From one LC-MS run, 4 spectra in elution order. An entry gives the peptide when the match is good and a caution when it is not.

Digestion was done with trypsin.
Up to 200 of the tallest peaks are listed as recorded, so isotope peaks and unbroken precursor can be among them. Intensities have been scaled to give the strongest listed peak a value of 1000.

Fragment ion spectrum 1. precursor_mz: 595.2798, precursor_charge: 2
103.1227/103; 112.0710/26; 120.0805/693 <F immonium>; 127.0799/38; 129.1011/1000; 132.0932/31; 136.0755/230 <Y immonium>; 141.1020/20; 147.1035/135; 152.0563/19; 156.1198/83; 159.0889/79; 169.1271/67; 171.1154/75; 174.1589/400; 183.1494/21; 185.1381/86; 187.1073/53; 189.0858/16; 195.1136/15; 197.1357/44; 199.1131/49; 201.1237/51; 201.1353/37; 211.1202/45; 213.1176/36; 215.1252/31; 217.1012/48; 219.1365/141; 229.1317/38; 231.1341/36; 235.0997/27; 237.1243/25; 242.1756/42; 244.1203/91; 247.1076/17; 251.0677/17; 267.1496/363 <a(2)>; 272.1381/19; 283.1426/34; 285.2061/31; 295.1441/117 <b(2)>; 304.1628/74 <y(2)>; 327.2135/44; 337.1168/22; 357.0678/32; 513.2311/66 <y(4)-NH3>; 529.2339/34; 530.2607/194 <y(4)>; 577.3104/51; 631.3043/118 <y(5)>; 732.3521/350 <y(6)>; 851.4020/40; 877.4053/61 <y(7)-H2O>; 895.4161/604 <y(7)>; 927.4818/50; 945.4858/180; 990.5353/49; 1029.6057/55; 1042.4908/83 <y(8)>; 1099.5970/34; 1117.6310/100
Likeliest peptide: FFYTTPEER
Reliability: almost certain
PTMs: none; Monoisotopic mass: 1188.5451 Da; Share of listed intensity explained: 44%; Specificity: one end was not made by the enzyme

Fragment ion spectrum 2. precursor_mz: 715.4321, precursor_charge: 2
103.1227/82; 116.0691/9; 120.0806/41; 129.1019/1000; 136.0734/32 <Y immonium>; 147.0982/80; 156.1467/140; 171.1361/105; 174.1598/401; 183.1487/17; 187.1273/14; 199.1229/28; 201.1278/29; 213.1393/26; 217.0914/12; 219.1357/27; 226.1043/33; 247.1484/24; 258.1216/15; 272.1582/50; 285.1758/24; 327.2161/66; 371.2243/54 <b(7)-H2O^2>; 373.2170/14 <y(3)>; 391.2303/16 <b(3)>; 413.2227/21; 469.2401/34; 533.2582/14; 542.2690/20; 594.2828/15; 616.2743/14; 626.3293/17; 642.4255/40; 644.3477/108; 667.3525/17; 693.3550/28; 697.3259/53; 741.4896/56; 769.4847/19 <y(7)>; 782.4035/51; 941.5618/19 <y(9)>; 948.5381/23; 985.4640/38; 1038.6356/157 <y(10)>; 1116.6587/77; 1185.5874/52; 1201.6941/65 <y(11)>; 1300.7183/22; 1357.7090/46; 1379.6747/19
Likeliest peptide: KVYPTAVILAPTR as its M+1 isotope
Reliability: more likely than not

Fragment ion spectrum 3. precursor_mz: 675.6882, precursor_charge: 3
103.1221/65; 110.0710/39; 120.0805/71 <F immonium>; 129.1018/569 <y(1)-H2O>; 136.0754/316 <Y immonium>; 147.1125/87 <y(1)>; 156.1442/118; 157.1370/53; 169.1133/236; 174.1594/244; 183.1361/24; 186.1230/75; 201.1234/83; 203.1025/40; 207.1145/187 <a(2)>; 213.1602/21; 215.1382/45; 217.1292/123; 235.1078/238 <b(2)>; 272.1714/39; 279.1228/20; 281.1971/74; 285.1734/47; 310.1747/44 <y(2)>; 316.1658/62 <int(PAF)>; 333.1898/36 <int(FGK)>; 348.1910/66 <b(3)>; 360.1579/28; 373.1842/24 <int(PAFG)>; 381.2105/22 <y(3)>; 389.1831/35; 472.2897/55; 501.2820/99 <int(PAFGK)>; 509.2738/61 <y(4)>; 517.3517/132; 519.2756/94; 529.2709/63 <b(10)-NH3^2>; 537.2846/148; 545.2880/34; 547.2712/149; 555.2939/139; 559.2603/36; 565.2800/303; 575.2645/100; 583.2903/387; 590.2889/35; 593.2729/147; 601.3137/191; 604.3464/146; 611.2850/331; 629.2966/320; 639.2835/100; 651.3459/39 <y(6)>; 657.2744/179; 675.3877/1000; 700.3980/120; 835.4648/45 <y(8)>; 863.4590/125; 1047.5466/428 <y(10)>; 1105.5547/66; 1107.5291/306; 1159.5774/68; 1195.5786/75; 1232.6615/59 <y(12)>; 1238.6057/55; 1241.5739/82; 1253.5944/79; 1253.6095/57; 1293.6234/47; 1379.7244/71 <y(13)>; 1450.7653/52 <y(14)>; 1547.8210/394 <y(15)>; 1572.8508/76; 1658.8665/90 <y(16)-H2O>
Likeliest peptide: YALEPAFGKPDLAAAQAYK as its M+1 isotope
Reliability: almost certain
PTMs: none; Monoisotopic mass: 2023.0415 Da; Share of listed intensity explained: 32%

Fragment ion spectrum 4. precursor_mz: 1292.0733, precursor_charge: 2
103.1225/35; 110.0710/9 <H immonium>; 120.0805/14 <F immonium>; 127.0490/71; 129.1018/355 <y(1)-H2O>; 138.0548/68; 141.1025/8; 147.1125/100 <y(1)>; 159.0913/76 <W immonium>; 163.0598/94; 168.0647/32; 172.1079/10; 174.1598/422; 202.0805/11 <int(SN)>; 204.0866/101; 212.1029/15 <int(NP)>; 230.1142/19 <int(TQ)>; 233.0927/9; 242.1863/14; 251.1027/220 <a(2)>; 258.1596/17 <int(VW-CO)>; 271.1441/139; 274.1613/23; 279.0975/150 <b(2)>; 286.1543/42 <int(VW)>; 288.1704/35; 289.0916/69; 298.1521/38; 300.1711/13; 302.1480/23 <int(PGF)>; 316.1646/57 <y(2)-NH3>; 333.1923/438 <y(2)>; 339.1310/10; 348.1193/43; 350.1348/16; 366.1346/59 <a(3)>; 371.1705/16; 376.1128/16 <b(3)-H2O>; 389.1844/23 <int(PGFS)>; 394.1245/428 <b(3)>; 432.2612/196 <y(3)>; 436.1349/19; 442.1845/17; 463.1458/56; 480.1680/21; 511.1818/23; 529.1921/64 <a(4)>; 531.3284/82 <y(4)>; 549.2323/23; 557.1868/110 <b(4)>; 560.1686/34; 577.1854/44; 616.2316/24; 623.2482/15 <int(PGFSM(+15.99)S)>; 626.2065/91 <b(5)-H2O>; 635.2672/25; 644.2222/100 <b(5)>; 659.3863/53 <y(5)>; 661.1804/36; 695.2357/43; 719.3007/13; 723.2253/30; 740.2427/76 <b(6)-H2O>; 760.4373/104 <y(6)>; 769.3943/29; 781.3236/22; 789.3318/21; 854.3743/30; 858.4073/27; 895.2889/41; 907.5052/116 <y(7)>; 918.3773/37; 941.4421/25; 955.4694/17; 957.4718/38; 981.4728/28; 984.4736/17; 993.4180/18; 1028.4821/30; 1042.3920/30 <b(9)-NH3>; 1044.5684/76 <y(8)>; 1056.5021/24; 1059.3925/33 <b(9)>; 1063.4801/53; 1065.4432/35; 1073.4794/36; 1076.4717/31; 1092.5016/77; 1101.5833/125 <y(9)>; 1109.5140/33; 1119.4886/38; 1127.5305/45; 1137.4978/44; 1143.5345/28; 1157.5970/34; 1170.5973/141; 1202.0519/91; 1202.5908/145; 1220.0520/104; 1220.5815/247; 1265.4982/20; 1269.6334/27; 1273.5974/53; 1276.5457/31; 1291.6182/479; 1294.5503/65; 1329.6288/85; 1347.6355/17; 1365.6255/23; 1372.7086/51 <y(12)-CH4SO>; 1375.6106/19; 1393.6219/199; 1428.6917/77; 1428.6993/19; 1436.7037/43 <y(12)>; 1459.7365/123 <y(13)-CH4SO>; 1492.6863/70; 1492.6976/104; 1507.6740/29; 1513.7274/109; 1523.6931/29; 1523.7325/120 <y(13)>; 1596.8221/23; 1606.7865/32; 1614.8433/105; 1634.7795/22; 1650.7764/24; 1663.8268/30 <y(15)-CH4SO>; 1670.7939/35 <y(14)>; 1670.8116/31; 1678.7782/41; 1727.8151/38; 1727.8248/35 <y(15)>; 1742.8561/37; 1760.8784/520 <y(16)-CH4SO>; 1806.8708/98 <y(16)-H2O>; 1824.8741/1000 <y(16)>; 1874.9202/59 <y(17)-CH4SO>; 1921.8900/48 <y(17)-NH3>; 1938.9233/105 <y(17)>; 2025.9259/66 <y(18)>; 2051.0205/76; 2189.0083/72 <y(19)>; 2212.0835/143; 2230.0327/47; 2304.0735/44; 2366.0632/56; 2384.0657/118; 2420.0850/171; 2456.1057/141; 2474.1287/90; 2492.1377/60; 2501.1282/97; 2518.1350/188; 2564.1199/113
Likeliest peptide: DYDYSNPGFSM(+15.99)STGHFTQVVWK as its M+1 isotope
Reliability: almost certain
PTMs: oxidation on M11; Monoisotopic mass: 2581.1220 Da; Share of listed intensity explained: 47%